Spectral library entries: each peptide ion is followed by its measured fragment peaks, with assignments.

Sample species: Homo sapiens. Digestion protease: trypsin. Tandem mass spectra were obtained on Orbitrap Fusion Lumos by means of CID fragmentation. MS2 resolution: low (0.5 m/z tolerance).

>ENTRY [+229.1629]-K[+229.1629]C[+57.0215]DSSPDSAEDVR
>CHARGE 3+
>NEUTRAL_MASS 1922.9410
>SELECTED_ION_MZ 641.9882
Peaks
274.23 20.2 y2;
275.21 4.0;
432.02 15.3 b3 2+;
475.59 1.4;
505.07 1.6;
519.05 3.4 b5 2+;
570.35 1.4;
613.28 1.3;
624.69 7.5 b7 2+;
625.39 14.1;
668.71 1.6;
676.42 3.6 y6;
677.42 1.9 y6 isotope;
704.47 1.6;
769.00 4.1;
790.50 1.0;
817.46 2.7;
826.44 100.0;
862.54 1.1;
876.02 1.8;
883.88 1.5;
884.60 3.3;
885.69 2.6;
889.48 1.0;
1062.58 2.1 y10;
1063.57 2.4
Reliability: 0.99

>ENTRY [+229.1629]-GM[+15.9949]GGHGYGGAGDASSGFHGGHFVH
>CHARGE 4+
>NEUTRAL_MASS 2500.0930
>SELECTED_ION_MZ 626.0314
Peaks
297.41 2.6;
311.19 3.1;
329.38 10.6;
339.84 5.5;
343.33 10.3 b5 2+;
371.80 13.5 b6 2+;
395.91 4.8;
421.39 2.7;
439.51 10.0;
453.44 12.6 b7 2+;
481.88 8.1 b8 2+;
484.36 2.7;
498.05 5.7;
510.50 6.4;
546.00 7.4;
548.33 4.0 b4;
554.31 4.6;
562.93 4.2;
590.41 10.3;
592.16 2.5;
594.36 6.0;
596.31 4.6 y5;
599.84 5.3;
603.47 5.1;
605.95 13.5;
608.23 10.3;
609.27 3.2;
610.38 72.9;
611.47 7.7;
614.80 6.0;
617.32 15.1 b18 3+;
632.16 5.5;
635.39 2.7;
653.40 7.5 y6;
654.46 4.0 y6 isotope;
667.63 5.4;
679.54 3.0;
685.44 3.8 b5;
691.69 6.2;
701.00 22.6 b21 3+;
706.72 5.4;
711.39 2.5;
719.55 3.4;
728.71 9.5;
734.75 2.7;
740.73 14.6;
742.11 4.7;
743.94 6.3;
750.07 52.4 b22 3+;
752.51 3.2;
755.77 2.9;
761.80 14.1;
771.02 8.5;
773.77 14.2 b16-H2O 2+;
777.22 12.7;
783.09 100.0 b16 2+;
790.47 5.0 y7;
791.50 2.5 y7 isotope;
799.28 22.2 y17 2+;
842.82 3.9;
856.73 7.6;
880.81 7.8;
908.86 3.3;
909.56 15.7
Reliability: 0.99

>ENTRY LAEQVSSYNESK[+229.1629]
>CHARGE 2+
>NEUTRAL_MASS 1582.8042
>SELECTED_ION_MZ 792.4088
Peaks
329.09 4.8;
376.30 12.2 y1;
442.31 5.6 b4;
463.38 24.5 y2;
464.29 11.4;
496.31 5.4;
513.34 8.5 a5;
524.30 7.6 b5-NH3;
541.40 20.6 b5;
542.33 11.2;
589.41 4.7;
592.36 9.3 y3;
593.21 6.7;
628.45 4.7 b6;
629.33 5.9;
636.29 10.3;
683.29 8.0;
698.66 6.4;
700.67 13.9 y10 2+;
706.49 32.5 y4;
707.48 23.3;
718.66 5.2;
720.61 6.1;
727.62 6.0;
736.30 7.4;
739.52 14.0;
740.33 4.3;
756.99 16.0;
760.08 17.6;
761.04 49.4;
762.13 6.7;
766.74 6.6;
768.40 19.0;
769.01 7.0;
771.50 14.0;
775.13 34.6;
776.27 5.7;
777.07 5.2;
781.45 4.7;
784.12 35.2;
800.57 4.2;
847.36 4.4;
860.44 4.7 b8-H2O;
861.45 12.3 b8-NH3;
869.55 15.4 y5;
870.63 18.1;
878.71 10.7;
879.51 13.0;
895.39 5.8;
906.58 4.5;
956.55 17.4 y6;
957.59 23.1;
992.41 6.1 b9;
1026.68 7.7;
1043.63 61.0 y7;
1044.66 100.0;
1105.50 4.4;
1121.57 4.9 b10;
1122.63 15.0;
1125.61 4.7 y8-NH3;
1126.43 6.0;
1142.65 8.2 y8;
1143.63 22.5;
1209.58 11.2
Reliability: 0.99

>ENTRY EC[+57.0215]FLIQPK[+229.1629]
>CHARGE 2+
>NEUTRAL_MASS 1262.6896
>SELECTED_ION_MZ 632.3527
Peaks
230.33 4.8;
376.28 12.9 y1;
419.16 11.6 b3-H2O;
437.12 6.2 b3;
440.44 5.5;
447.15 3.8;
461.29 4.3;
462.28 4.3;
473.42 100.0 y2;
481.23 6.0;
482.10 10.7;
487.78 4.0;
489.35 5.7;
504.27 5.6;
510.46 4.1;
519.47 4.2;
532.30 24.3 b4-H2O;
546.33 8.9;
547.33 4.1;
550.12 18.6;
558.96 5.5;
560.18 4.9;
561.27 10.1;
584.55 4.5;
600.41 5.6;
601.46 67.7 y3;
602.55 4.7 y3 isotope;
604.43 8.4;
605.44 5.1;
609.89 3.9;
611.07 18.8;
612.15 4.1;
614.45 19.2;
615.46 7.5;
616.68 5.8;
617.62 6.3;
618.40 14.7;
619.46 4.3;
620.54 10.7;
622.58 3.8;
623.48 32.4 precursor-H2O 2+;
626.60 5.2;
645.33 25.6 b5-H2O;
646.26 5.2 b5-H2O isotope;
663.38 34.0 b5;
714.53 18.6 y4;
717.59 6.7;
718.53 6.7;
728.28 3.7;
760.29 6.0;
773.37 7.3 b6-H2O;
787.40 9.2;
791.43 41.6 b6;
803.47 6.8;
805.62 4.1;
827.61 4.4 y5;
833.37 16.5;
860.86 6.9;
869.24 23.7;
870.34 17.8;
871.08 9.1;
888.51 5.1 b7;
974.72 5.0 y6;
999.57 3.7
Reliability: 0.99

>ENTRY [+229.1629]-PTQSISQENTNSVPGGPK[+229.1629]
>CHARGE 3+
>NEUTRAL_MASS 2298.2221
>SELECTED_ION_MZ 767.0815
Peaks
342.78 19.0 y5 2+;
376.33 2.2 y1;
473.38 5.1 y2;
505.39 1.6;
530.42 2.5 y3;
556.37 1.9 b3;
587.44 4.1 y4;
639.42 1.1;
649.45 3.0 b10-H2O 2+;
656.32 1.3;
658.47 8.0 b10 2+;
674.36 1.1;
683.71 6.8;
684.55 100.0 y5;
685.60 3.3 y5 isotope;
692.74 1.6;
701.40 1.4;
706.53 8.1 b11-H2O 2+;
713.29 1.0;
715.50 9.8 b11 2+;
724.51 4.4;
730.71 1.2;
732.32 2.1;
734.69 6.5;
735.49 5.2;
736.62 2.0;
739.91 1.8;
741.16 4.4;
743.18 3.1;
745.79 15.0;
747.25 4.6;
749.21 3.1;
750.00 23.4 b12-H2O 2+;
752.36 1.0;
755.27 4.3;
756.51 7.9 b5;
758.19 3.3;
759.00 4.1 b12 2+;
777.27 1.1;
781.66 1.2;
783.58 1.7 y6;
785.61 2.8;
786.55 3.0;
790.69 19.8;
794.51 2.3;
799.54 83.2 b13-H2O 2+;
800.70 1.1;
808.48 10.9 b13 2+;
842.48 2.3;
843.54 2.0;
870.50 2.1 y7;
889.54 1.2;
905.25 1.1;
914.06 2.1 b16 2+;
971.59 2.8 b7;
1100.64 3.2 b8;
1157.68 1.4;
1214.71 1.7 b9;
1315.77 1.6 b10;
1615.92 9.0 b13
Reliability: 0.99